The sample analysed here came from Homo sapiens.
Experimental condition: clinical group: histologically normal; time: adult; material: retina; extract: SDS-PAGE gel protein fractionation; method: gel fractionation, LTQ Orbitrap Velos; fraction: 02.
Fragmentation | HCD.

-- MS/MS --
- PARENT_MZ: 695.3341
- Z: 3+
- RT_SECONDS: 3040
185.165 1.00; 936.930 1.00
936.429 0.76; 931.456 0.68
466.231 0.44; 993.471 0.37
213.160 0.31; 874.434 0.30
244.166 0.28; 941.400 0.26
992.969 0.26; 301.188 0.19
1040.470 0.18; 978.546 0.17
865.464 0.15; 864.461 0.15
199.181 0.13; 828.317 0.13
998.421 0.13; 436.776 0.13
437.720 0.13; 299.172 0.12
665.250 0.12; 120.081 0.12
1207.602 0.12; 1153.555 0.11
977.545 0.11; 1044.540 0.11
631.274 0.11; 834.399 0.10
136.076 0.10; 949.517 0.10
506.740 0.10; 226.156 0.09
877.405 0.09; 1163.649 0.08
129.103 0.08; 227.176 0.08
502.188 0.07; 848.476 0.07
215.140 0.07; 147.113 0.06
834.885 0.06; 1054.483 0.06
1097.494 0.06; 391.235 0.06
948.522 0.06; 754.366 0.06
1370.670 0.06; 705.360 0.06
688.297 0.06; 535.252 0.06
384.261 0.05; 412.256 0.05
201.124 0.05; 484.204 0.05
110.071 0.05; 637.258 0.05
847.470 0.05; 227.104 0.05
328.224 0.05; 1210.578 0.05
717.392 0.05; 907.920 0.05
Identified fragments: 110.071: immonium H, 120.081: immonium F, 136.076: immonium Y, 185.165: a2, 213.160: b2, 226.156: int. PK, 227.104: int. PE, 301.188: y3, 466.231: y8^2, 484.204: int. PEEQ, 502.188: int. GFC[Carbamidomethyl]H, 631.274: int. PEEQF, 705.360: y6, 754.366: y12^2, 834.399: y7, 877.405: b7, 907.920: y14^2, 931.456: y8, 936.429: y15^2, 936.930: y15^2 M+1, 992.969: y16^2, 993.471: y16^2 M+1, 1040.470: b8, 1044.540: y9, 1153.555: b9, 1207.602: y10, 1370.670: y11
Best match: VLGFC[Carbamidomethyl]HYYLPEEQFPKG
Certainty: 99%
Modified residues: carbamidomethylation on C5 | Calculated mass: 2082.9873 Da | Intensity explained: 64% | Protein match: Sodium/potassium-transporting ATPase subunit alpha-3 (ATP1A3, P13637) | Taxon: Homo sapiens | Measured neutral mass: 2082.980 Da | Order not fixed by the main ion series: F4-C5, E12-F14, P15-G17